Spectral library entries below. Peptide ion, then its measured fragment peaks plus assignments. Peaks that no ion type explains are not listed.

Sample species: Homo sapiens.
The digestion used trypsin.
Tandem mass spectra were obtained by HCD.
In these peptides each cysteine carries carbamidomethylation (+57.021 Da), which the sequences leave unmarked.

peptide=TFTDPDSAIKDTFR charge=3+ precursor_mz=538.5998
120.081 / 68 [imm F]
175.120 / 18 [y1]
185.092 / 8 [int(DP-CO)]
213.087 / 18 [int(DP)]
221.129 / 100 [a2]
249.123 / 12 [b2]
300.120 / 8 [int(PDS)]
371.157 / 9 [int(PDSA)]
423.236 / 22 [y3]
469.260 / 14 [y8++]
526.773 / 6 [y9++]
575.300 / 31 [y10++]
666.359 / 29 [y5]
779.444 / 18 [y6]
850.481 / 9 [y7]
937.513 / 19 [y8]
1052.541 / 14 [y9]
1149.595 / 9 [y10]
Chance of being right: 0.99